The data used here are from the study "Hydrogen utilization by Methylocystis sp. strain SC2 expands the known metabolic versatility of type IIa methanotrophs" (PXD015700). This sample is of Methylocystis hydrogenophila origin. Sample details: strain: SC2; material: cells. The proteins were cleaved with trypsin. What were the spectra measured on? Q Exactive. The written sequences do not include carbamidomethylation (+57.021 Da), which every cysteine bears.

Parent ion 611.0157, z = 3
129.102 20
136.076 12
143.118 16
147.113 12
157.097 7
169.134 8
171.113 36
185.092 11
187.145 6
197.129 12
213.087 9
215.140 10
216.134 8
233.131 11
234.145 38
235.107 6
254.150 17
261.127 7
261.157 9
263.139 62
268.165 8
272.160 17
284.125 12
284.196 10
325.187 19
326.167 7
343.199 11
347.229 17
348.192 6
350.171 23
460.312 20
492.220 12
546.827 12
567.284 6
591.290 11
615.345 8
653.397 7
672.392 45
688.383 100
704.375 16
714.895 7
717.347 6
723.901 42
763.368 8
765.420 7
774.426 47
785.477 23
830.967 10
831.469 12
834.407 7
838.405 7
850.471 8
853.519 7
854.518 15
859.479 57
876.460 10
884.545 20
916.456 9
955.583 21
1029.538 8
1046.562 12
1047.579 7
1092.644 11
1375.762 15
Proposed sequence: IGLTAPADHAVLPDLLSK
Estimated confidence: very strong
Mods: none; Precursor mass error: +0.1 ppm; Share of listed intensity explained: 72%; Backbone bonds with an ion: 14 of 17; Residues whose order the peaks leave open: P6-D8, P13-D14
Fragment matches: 688.383: y13++; 859.479: y17++; 774.426: y15++; 672.392: y6+; 723.901: y14++; 234.145: y2+; 171.113: b2+; 785.477: y7+; 955.583: y9+; 884.545: y8+; 129.102: y1-H2O+; 460.312: y4+; 272.160: int GLT; 347.229: y3+; 254.150: int GLT-H2O; 143.118: a2+; 1375.762: y13+; 546.827: y10++; 492.220: int PADHA; 1046.562: b11+; 197.129: int LT-H2O; 147.113: y1+; 831.469: y16++ 13C; 284.125: int PAD; 1092.644: y10+; 343.199: int GLTA; 185.092: int PD-CO; 591.290: int PADHAV; 876.460: b9+; 830.967: y16++; 284.196: b3+; 215.140: int LT; 213.087: int PD; 850.471: y17-H2O++; 216.134: y2-H2O+; 714.895: y14-H2O++; 765.420: y15-H2O++; 187.145: int LT-CO